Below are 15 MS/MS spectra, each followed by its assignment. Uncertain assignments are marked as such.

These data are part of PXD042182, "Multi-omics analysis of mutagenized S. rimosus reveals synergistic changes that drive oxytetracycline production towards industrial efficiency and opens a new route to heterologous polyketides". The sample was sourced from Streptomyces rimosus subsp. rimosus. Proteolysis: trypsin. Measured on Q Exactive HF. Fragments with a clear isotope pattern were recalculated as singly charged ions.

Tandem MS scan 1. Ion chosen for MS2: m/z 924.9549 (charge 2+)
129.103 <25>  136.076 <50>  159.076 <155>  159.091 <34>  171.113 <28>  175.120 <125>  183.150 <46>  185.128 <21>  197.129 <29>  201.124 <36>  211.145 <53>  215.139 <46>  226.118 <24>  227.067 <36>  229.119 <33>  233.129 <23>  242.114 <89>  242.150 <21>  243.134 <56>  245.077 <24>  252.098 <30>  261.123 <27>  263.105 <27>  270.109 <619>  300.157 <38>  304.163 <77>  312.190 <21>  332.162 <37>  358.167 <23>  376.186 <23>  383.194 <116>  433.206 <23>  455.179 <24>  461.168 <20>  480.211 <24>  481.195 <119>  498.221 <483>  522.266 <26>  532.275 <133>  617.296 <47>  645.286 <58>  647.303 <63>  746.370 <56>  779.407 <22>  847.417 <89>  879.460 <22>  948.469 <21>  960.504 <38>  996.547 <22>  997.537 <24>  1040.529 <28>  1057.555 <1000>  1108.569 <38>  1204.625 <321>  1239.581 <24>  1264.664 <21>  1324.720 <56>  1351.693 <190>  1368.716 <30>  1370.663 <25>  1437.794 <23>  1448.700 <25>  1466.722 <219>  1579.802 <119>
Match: (+26.02)-DQLDFFPLTVDVEER
Confidence: high, 85%
Monoisotopic mass: 1847.8941 Da | Intensity explained: 81% | Backbone bonds with an ion: 13 of 14 | Taxon: Streptomyces rimosus | Order not fixed by the main ion series: D1-Q2
Ion assignments: 175.120 = y(1), 304.163 = y(2), 433.206 = y(3), 532.275 = y(4), 647.303 = y(5), 746.370 = y(6), 847.417 = y(7), 960.504 = y(8), 1057.555 = y(9), 1204.625 = y(10), 1351.693 = y(11), 1466.722 = y(12), 1579.802 = y(13), 270.109 = b(2), 383.194 = b(3), 498.221 = b(4), 645.286 = b(5), 1040.529 = y(9)-NH3, 1448.700 = y(12)-H2O, 252.098 = b(2)-H2O, 480.211 = b(4)-H2O, 481.195 = b(4)-NH3, 242.114 = a(2), 617.296 = a(5), 183.150 = internal PL-CO, 197.129 = internal LT-H2O, 201.124 = internal TV, 211.145 = internal PL, 215.139 = internal LT, 229.119 = internal LD, 242.150 = internal QL, 263.105 = internal DF, 376.186 = internal LDF

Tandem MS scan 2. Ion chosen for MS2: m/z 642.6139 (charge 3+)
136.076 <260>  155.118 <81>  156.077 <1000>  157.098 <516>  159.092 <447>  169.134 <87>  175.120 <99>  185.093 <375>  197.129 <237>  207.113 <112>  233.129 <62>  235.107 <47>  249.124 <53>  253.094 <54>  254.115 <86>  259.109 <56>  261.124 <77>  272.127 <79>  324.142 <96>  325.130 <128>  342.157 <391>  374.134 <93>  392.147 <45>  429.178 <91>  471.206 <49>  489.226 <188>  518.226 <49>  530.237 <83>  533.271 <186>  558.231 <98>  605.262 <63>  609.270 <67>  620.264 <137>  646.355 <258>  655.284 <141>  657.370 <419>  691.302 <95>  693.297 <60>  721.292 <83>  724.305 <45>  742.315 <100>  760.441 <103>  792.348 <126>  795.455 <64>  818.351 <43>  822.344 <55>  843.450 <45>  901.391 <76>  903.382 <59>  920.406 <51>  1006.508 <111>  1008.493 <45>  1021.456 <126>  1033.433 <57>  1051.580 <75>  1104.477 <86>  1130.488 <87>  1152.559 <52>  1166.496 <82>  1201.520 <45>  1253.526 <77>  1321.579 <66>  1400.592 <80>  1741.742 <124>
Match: SPSFADHYTQTAMFWH
Confidence: very high, 99%
Monoisotopic mass: 1924.8203 Da | Intensity explained: 59% | Backbone bonds with an ion: 12 of 15 | Taxon: Streptomyces rimosus | Order not fixed by the main ion series: S1-P2, F4-D6
Ion assignments: 156.077 = y(1), 342.157 = y(2), 489.226 = y(3), 620.264 = y(4), 691.302 = y(5), 792.348 = y(6), 920.406 = y(7), 1021.456 = y(8), 1321.579 = y(10), 1741.742 = y(14), 185.093 = b(2), 272.127 = b(3), 605.262 = b(6), 742.315 = b(7), 903.382 = y(7)-NH3, 1166.496 = y(9)-H2O, 254.115 = b(3)-H2O, 724.305 = b(7)-H2O, 609.270 = b(11)-H2O^2+, 157.098 = a(2), 207.113 = internal SF-CO, 235.107 = internal SF, 253.094 = internal DH, 518.226 = internal PSFAD, 530.237 = internal HYTQ, 655.284 = internal PSFADH, 136.076 = immonium Y, 159.092 = immonium W

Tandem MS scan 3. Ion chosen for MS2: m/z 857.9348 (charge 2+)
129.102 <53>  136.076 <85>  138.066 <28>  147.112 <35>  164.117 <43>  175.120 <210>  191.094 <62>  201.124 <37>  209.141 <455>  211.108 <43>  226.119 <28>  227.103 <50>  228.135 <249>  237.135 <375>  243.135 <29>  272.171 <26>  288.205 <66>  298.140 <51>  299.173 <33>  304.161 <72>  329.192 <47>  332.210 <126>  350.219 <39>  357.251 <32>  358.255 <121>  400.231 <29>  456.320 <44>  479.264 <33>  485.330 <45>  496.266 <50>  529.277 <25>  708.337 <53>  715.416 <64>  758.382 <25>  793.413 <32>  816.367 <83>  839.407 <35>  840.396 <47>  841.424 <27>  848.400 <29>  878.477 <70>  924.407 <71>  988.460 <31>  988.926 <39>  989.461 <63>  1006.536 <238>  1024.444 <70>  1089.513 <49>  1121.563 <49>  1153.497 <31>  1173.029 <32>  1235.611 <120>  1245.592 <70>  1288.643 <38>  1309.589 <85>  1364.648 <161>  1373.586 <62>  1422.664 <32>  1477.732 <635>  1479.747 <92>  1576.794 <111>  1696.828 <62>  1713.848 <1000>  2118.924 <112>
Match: HVLENDQYGLQEIR picked at isotope +1
Confidence: very high, 99%
Monoisotopic mass: 1712.8482 Da | Intensity explained: 47% | Backbone bonds with an ion: 10 of 13 | Taxon: Streptomyces rimosus | Order not fixed by the main ion series: G9-E12
Ion assignments: 175.120 = y(1), 288.205 = y(2), 715.416 = y(6), 878.477 = y(7), 1006.536 = y(8), 1121.563 = y(9), 1235.611 = y(10), 1364.648 = y(11), 1477.732 = y(12), 1576.794 = y(13), 237.135 = b(2), 350.219 = b(3), 479.264 = b(4), 708.337 = b(6), 332.210 = b(3)-H2O, 209.141 = a(2), 243.135 = internal LE, 299.173 = internal GLQ, 136.076 = immonium Y

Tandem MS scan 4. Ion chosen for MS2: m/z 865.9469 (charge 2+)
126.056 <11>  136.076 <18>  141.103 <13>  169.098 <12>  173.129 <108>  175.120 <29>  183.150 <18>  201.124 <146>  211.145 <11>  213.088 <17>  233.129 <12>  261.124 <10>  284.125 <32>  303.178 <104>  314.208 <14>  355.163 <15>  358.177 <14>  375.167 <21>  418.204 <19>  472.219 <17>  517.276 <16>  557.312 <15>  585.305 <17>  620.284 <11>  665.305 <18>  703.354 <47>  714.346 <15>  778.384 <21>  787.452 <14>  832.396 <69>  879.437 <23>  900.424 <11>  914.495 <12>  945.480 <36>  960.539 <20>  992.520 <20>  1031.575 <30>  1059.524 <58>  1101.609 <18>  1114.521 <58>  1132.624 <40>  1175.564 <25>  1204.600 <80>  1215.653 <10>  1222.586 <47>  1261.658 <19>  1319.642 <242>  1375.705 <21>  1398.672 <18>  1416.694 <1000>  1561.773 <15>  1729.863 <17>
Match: TVLPPYNIEWVDAGR picked at isotope +1
Confidence: very high, 99%
Monoisotopic mass: 1728.8835 Da | Intensity explained: 78% | Backbone bonds with an ion: 12 of 14 | Taxon: Streptomyces rimosus | Order not fixed by the main ion series: T1-V2, A13-G14
Ion assignments: 175.120 = y(1), 303.178 = y(3), 418.204 = y(4), 517.276 = y(5), 703.354 = y(6), 832.396 = y(7), 945.480 = y(8), 1059.524 = y(9), 1222.586 = y(10), 1319.642 = y(11), 1416.694 = y(12), 201.124 = b(2), 314.208 = b(3), 1398.672 = y(12)-H2O, 173.129 = a(2), 183.150 = internal LP-CO, 211.145 = internal LP, 233.129 = internal PY-CO, 261.124 = internal PY, 358.177 = internal PPY, 375.167 = internal PYN, 472.219 = internal PPYN, 585.305 = internal PPYNI, 714.346 = internal PPYNIE, 136.076 = immonium Y

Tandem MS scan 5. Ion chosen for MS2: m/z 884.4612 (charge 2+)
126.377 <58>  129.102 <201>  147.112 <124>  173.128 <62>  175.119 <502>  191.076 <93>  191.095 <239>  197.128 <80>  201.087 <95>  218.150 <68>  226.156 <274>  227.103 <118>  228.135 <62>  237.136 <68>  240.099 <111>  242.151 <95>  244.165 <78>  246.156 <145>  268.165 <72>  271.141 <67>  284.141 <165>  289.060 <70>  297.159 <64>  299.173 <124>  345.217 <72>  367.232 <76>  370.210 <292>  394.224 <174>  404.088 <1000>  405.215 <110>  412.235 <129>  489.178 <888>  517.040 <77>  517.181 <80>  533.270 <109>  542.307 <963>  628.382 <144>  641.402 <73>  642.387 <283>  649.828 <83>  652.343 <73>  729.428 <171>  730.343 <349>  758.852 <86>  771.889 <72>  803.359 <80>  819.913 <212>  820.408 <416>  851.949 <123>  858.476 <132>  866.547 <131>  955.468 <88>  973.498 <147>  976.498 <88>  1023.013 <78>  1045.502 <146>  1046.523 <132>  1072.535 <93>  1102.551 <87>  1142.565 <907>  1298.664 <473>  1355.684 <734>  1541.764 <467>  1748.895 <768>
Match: KPWGPVEDETPAITAR picked at isotope +1
Confidence: very high, 99%
Monoisotopic mass: 1765.8999 Da | Intensity explained: 31% | Backbone bonds with an ion: 11 of 15 | Taxon: Streptomyces rimosus | Order not fixed by the main ion series: P5-V6, P11-T14
Ion assignments: 175.119 = y(1), 246.156 = y(2), 628.382 = y(6), 729.428 = y(7), 858.476 = y(8), 973.498 = y(9), 1102.551 = y(10), 1298.664 = y(12), 1355.684 = y(13), 1541.764 = y(14), 819.913 = y(15)^2+, 226.156 = b(2), 412.235 = b(3), 394.224 = b(3)-H2O, 820.408 = y(15)^2+ isotope

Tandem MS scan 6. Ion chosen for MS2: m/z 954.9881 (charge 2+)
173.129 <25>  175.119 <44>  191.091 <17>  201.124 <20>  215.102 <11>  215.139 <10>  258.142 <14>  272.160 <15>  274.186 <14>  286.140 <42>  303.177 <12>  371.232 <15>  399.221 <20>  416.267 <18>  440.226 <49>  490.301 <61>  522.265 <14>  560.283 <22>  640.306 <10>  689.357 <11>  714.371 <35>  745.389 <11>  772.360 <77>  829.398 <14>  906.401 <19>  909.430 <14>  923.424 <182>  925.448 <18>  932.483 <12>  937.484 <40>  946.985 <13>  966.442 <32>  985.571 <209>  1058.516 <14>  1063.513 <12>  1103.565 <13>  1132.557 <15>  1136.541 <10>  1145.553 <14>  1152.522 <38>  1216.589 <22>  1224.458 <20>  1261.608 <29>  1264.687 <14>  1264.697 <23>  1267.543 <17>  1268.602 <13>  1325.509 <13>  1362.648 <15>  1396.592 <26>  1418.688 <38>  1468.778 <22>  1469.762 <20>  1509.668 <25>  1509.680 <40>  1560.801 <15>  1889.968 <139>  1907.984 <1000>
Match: RPADAEAPDPAVLDTLTR picked at isotope +1
Confidence: moderate, 65%
Ion assignments: 175.119 = y(1), 490.301 = y(4), 985.571 = y(9), 1468.778 = y(14), 440.226 = b(4), 640.306 = b(6), 923.424 = b(9), 1418.688 = b(14), 906.401 = b(9)-NH3, 1907.984 = p

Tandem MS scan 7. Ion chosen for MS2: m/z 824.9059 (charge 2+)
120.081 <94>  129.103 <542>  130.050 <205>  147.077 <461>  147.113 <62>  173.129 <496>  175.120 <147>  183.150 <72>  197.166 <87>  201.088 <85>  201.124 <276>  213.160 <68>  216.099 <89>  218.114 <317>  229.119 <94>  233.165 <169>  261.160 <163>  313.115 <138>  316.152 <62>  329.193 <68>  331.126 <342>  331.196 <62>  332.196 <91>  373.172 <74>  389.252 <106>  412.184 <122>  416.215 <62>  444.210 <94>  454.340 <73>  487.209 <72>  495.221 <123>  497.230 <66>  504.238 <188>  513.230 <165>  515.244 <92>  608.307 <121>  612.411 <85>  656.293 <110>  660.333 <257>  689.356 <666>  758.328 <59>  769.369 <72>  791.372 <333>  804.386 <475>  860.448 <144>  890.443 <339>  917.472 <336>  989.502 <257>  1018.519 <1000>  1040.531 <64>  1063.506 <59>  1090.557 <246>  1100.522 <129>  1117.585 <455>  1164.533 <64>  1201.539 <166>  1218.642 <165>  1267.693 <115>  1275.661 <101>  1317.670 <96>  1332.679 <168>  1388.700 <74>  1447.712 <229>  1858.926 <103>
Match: SLDGGTVTLDGQDLTR picked at isotope +1
Confidence: high, 90%
Monoisotopic mass: 1646.8111 Da | Intensity explained: 47% | Backbone bonds with an ion: 11 of 15 | Taxon: Streptomyces rimosus | Order not fixed by the main ion series: S1-L2, G11-D13, L14-T15
Ion assignments: 175.120 = y(1), 389.252 = y(3), 689.356 = y(6), 804.386 = y(7), 917.472 = y(8), 1018.519 = y(9), 1117.585 = y(10), 1218.642 = y(11), 1275.661 = y(12), 1332.679 = y(13), 1447.712 = y(14), 201.124 = b(2), 316.152 = b(3), 373.172 = b(4), 412.184 = b(5)-H2O, 513.230 = b(6)-H2O, 173.129 = a(2), 216.099 = internal GGT, 229.119 = internal LD, 331.126 = internal DGGT

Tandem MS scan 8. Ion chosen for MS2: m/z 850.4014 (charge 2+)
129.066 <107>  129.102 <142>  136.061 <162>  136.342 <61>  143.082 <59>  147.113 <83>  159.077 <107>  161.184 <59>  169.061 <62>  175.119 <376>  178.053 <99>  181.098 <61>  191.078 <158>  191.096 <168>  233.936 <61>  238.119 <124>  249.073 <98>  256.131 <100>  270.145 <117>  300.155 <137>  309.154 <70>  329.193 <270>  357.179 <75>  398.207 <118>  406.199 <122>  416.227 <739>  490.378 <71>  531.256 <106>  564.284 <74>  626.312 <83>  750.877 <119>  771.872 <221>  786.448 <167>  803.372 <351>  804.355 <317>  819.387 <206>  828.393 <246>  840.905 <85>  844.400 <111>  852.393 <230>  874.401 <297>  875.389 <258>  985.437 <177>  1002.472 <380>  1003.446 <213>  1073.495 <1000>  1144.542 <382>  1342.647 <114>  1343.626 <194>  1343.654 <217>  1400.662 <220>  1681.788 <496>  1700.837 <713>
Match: DALGPTAAQAGSENSPGR picked at isotope +1
Confidence: moderate, 80%
Ion assignments: 175.119 = y(1), 329.193 = y(3), 416.227 = y(4), 803.372 = y(8), 874.401 = y(9), 1002.472 = y(10), 1073.495 = y(11), 1144.542 = y(12), 1342.647 = y(14), 300.155 = b(3), 357.179 = b(4), 626.312 = b(7), 398.207 = y(4)-H2O, 985.437 = y(10)-NH3, 169.061 = b(2)-H2O, 159.077 = a(2), 840.905 = p-H2O^2+, 129.066 = internal AG, 143.082 = internal AA, 238.119 = internal GPT-H2O, 256.131 = internal GPT, 270.145 = internal PTA, 1343.654 = y(14) isotope

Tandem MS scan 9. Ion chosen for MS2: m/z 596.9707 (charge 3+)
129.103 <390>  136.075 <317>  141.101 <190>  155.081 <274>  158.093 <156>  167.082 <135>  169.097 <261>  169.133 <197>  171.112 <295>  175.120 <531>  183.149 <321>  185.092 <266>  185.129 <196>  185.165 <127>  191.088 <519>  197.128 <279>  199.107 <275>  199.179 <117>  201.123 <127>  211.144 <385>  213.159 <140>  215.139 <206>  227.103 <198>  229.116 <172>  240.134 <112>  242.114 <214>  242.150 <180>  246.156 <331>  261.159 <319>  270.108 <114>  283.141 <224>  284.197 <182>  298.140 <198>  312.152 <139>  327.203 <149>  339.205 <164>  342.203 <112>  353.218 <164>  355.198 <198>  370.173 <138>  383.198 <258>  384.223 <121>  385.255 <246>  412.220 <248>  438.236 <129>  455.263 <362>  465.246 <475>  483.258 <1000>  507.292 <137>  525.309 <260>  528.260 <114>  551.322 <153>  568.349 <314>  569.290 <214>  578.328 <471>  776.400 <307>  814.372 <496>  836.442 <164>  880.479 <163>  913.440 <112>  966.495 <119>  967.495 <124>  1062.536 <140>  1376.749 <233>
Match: RQGDLEDVVLEVMER picked at isotope +1
Confidence: low, 50%
Ion assignments: 175.120 = y(1), 776.400 = y(6), 438.236 = y(7)^2+, 814.372 = b(7), 913.440 = b(8), 158.093 = y(1)-NH3

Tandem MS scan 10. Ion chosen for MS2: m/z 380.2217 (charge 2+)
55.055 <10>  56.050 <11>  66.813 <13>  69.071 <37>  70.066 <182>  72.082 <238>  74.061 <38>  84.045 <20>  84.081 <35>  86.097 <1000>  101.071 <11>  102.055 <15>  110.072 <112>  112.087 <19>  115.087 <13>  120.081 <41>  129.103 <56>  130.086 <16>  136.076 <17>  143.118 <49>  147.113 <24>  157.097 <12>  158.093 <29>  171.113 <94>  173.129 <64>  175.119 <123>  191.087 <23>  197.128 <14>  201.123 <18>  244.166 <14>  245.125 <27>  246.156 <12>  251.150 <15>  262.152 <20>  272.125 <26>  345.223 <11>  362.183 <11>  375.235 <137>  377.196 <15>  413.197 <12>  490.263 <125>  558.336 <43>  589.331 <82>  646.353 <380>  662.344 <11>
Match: IGVDLSR
Confidence: very high, 99%
Monoisotopic mass: 758.4287 Da | Intensity explained: 76% | Backbone bonds with an ion: 6 of 6 | Taxon: Streptomyces rimosus | Order not fixed by the main ion series: none
Ion assignments: 175.119 = y(1), 262.152 = y(2), 375.235 = y(3), 490.263 = y(4), 589.331 = y(5), 646.353 = y(6), 171.113 = b(2), 158.093 = y(1)-NH3, 245.125 = y(2)-NH3, 143.118 = a(2), 129.103 = internal GV-CO, 157.097 = internal GV, 173.129 = internal LS-CO, 201.123 = internal LS, 272.125 = internal GVD, 72.082 = immonium V, 86.097 = immonium L/I, 112.087 = immonium R-NH3

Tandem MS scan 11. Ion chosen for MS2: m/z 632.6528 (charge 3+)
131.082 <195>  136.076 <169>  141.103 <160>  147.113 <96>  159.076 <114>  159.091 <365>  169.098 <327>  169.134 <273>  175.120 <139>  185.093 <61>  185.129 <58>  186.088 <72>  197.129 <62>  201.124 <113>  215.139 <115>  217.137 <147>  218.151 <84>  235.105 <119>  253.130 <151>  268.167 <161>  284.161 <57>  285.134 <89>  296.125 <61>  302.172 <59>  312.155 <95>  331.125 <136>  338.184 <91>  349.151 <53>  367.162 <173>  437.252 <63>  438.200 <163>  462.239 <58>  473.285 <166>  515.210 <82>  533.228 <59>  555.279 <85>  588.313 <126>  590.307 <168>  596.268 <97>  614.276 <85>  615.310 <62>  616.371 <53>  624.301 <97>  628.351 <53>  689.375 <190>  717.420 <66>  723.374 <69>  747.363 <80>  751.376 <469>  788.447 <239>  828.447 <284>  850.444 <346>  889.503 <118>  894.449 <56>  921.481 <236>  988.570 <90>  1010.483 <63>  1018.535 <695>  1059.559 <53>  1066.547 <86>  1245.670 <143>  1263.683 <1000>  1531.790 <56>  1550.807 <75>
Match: SAWTVHFHTPDVDALAK picked at isotope +1
Confidence: moderate, 70%
Ion assignments: 147.113 = y(1), 218.151 = y(2), 616.371 = y(6), 828.447 = y(8), 1066.547 = y(10), 1550.807 = y(14), 159.076 = b(2), 201.124 = y(2)-NH3, 131.082 = a(2), 159.091 = immonium W

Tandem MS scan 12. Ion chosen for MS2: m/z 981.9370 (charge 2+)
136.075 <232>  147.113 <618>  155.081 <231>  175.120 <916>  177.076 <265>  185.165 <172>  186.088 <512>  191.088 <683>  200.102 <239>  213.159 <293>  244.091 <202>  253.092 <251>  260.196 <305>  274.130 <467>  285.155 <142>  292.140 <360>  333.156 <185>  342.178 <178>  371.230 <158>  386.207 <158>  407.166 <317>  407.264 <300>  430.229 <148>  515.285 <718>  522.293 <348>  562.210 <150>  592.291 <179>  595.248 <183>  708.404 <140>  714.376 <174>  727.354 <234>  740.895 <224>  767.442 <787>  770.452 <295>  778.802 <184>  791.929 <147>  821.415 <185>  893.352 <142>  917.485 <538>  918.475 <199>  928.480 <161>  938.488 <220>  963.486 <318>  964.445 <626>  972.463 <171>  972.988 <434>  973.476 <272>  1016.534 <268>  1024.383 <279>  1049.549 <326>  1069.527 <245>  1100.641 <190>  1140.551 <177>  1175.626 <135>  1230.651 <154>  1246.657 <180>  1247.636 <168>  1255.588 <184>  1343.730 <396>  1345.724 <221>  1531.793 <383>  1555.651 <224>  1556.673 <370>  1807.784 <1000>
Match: GPHDGDQDAMTESVDFIK picked at isotope +1
Confidence: very high, 99%
Monoisotopic mass: 1960.8473 Da | Intensity explained: 28% | Backbone bonds with an ion: 12 of 17 | Taxon: Streptomyces rimosus | Order not fixed by the main ion series: G1-P2, G5-Q7, T11-E12, S13-V14
Ion assignments: 147.113 = y(1), 260.196 = y(2), 407.264 = y(3), 522.293 = y(4), 708.404 = y(6), 938.488 = y(8), 1069.527 = y(9), 1140.551 = y(10), 1255.588 = y(11), 1807.784 = y(16), 155.081 = b(2), 292.140 = b(3), 407.166 = b(4), 893.352 = b(9), 1024.383 = b(10), 274.130 = b(3)-H2O

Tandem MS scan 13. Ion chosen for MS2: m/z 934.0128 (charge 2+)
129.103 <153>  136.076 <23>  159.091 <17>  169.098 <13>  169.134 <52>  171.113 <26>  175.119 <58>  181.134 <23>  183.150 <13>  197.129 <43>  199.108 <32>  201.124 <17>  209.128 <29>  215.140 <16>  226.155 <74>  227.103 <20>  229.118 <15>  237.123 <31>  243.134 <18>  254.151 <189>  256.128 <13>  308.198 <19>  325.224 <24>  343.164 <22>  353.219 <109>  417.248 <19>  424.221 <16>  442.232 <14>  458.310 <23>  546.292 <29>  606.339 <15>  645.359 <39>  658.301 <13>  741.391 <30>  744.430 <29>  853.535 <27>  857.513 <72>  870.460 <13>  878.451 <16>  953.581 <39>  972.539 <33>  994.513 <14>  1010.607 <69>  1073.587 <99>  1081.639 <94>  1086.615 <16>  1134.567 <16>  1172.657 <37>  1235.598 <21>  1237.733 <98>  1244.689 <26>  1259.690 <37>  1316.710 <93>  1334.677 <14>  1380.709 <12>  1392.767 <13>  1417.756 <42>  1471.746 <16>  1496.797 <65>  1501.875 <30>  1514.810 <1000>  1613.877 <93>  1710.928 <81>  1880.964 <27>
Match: LEADTVGVAGPGLIDAVLR picked at isotope +1
Confidence: moderate, 80%
Ion assignments: 175.119 = y(1), 458.310 = y(4), 953.581 = y(9), 1010.607 = y(10), 1081.639 = y(11), 1237.733 = y(13), 243.134 = b(2), 215.140 = a(2)

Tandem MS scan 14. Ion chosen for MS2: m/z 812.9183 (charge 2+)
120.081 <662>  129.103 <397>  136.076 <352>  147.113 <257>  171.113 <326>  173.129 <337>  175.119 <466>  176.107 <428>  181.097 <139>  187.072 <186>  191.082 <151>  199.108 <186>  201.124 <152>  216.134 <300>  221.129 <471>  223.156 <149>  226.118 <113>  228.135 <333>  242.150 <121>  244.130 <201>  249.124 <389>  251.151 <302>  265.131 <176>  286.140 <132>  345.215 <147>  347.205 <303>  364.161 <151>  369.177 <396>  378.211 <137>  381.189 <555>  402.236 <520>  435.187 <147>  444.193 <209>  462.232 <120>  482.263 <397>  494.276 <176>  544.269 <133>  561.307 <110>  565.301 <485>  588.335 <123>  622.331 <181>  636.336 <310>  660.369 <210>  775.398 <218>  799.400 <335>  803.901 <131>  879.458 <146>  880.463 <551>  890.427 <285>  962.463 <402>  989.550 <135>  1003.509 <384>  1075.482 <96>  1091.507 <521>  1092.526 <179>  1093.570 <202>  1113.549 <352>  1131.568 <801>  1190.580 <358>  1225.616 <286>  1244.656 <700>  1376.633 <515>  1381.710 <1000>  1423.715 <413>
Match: (+57.02)-SVHLQLDDVVDTAR
Confidence: moderate, 75%
Ion assignments: 175.119 = y(1), 347.205 = y(3), 462.232 = y(4), 561.307 = y(5), 660.369 = y(6), 775.398 = y(7), 890.427 = y(8), 1003.509 = y(9), 1131.568 = y(10), 1244.656 = y(11), 1381.710 = y(12), 244.130 = b(2), 381.189 = b(3), 494.276 = b(4), 622.331 = b(5), 544.269 = y(5)-NH3, 1113.549 = y(10)-H2O, 226.118 = b(2)-H2O, 216.134 = a(2)

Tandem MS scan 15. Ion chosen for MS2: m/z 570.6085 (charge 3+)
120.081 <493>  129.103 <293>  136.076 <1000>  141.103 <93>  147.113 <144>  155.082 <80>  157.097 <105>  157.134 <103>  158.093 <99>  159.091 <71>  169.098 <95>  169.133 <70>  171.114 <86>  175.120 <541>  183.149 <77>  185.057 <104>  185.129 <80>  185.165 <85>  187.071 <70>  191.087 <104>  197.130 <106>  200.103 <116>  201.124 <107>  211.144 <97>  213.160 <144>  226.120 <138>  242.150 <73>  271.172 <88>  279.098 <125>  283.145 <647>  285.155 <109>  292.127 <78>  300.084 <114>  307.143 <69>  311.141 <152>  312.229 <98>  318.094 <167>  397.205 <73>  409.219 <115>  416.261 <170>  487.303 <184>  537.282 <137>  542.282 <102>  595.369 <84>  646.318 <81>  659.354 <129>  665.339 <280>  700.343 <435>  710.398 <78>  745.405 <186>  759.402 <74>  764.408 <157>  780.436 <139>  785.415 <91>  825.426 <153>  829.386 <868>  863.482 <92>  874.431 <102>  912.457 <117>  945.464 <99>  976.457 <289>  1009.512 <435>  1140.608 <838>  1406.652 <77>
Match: DSDLGVNPSN(+0.98)DGHIIR
Confidence: high, 90%
Monoisotopic mass: 1708.8016 Da | Intensity explained: 16% | Backbone bonds with an ion: 7 of 15 | Taxon: Streptomyces rimosus | Order not fixed by the main ion series: D1-D3, L4-N7, G12-I15
Ion assignments: 175.120 = y(1), 595.369 = y(5), 710.398 = y(6), 825.426 = y(7), 912.457 = y(8), 1009.512 = y(9), 318.094 = b(3), 158.093 = y(1)-NH3, 185.057 = b(2)-H2O, 300.084 = b(3)-H2O